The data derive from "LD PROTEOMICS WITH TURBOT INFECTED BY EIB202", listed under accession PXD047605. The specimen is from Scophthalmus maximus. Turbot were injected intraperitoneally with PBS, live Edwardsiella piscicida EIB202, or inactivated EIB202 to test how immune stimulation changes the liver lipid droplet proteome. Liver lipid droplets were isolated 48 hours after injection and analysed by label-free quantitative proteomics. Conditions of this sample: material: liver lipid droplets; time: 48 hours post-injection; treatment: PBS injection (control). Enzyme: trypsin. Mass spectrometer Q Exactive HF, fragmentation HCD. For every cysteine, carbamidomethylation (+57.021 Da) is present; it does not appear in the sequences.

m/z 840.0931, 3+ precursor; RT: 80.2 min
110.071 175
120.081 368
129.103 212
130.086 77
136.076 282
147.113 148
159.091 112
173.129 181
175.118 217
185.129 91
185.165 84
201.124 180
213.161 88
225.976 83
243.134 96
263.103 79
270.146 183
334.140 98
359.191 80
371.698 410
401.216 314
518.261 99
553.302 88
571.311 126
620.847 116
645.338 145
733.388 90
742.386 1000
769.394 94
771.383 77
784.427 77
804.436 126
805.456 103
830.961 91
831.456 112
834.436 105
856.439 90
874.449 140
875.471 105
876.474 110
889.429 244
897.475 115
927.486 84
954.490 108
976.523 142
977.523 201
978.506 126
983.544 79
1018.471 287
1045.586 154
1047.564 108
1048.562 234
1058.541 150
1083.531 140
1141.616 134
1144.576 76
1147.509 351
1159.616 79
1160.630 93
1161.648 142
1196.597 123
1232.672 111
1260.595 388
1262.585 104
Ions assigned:
175.118 y1
401.216 y3
645.338 y5
742.386 y6
371.698 y6^2
889.429 y7
1018.471 y8
1147.509 y9
1260.595 y10
201.124 b2
874.449 b9
1159.616 b12
1196.597 y10-64
270.146 b3-18
856.439 b9-18
1141.616 b12-18
173.129 a2
834.436 precursor-17^3
185.129 internal IA
185.165 internal VL-28
213.161 internal VL
243.134 internal LE
359.191 internal SSIA
120.081 Imm-F
Rank 1: LSSIASTDVLATVLEEM[+15.9949]PPFPER, probability 0.99
Monoisotopic mass: 2517.2673 Da
Precursor error: -3.9 ppm
Explained intensity: 53%
Bonds covered: 11 of 22
Residues whose order the peaks leave open: L1-S2, S3-V9, L10-T12, P19-F20, P21-E22